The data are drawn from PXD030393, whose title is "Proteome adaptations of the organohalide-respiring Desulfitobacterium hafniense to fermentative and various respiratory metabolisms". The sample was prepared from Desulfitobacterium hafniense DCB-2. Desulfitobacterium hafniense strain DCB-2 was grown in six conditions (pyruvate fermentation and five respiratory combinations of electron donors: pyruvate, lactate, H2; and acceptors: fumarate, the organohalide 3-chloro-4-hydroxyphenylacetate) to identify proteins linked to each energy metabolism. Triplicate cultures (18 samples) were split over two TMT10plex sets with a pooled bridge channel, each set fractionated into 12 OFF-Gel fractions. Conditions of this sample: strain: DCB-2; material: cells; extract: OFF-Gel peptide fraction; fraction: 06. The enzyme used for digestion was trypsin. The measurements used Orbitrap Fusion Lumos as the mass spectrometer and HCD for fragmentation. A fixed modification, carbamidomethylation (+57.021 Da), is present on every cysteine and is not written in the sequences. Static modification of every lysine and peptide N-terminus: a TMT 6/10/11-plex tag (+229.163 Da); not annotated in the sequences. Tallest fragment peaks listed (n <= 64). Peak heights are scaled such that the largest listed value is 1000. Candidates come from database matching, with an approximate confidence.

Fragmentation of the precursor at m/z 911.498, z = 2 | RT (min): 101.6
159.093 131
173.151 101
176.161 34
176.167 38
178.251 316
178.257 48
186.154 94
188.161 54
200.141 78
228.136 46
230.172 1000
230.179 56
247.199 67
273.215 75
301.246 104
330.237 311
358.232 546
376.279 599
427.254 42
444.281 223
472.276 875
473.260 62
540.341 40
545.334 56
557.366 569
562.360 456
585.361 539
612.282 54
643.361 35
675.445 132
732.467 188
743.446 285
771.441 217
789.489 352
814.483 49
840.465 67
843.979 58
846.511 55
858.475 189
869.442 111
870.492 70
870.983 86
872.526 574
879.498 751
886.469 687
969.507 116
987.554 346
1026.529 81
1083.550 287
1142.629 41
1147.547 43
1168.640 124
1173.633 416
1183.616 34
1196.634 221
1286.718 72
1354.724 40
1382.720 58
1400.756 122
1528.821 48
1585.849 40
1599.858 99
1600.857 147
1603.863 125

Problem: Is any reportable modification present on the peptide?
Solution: Yes. To be listed: oxidation on M6.

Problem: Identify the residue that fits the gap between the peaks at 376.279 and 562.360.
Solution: The residue matching the gap of 186.081 is tryptophan (W), residue mass 186.079.

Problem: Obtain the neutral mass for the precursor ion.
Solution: 1820.981 Da, i.e. (m/z − 1.00728) × 2.

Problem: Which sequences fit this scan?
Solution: QNIWDM[Oxidation]GGLWK 99%

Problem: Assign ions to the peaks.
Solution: 159.093 is imm W, 200.141 is int(NI-28), 228.136 is int(NI), 230.172 is cleaved tag, 330.237 is a(1), 358.232 is b(1), 376.279 is y(1), 444.281 is a(2), 472.276 is b(2), 545.334 is y(2)-17, 557.366 is a(3), 562.360 is y(2), 585.361 is b(3), 675.445 is y(3), 732.467 is y(4), 743.446 is a(4), 771.441 is b(4), 789.489 is y(5), 858.475 is a(5), 869.442 is b(5)-17, 872.526 is y(6)-64, 879.498 is prec-64(2+), 886.469 is b(5), 969.507 is b(6)-64, 987.554 is y(7)-64, 1026.529 is b(7)-64, 1083.550 is b(8)-64, 1147.547 is b(8), 1173.633 is y(8)-64, 1196.634 is b(9)-64, 1286.718 is y(9)-64, 1382.720 is b(10)-64, 1400.756 is y(10)-64

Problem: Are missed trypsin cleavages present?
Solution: No missed cleavages.

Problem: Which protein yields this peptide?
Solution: Proton-translocating NADH-quinone oxidoreductase, chain L (Dhaf_3743, B8FRJ9), residues 379 to 389.

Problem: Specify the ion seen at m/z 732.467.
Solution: mz=732.467; ion=y(4); description=the last 4 residues (GLWK), charge 1+

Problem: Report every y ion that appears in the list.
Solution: y1, y2, y3, y4 and y5.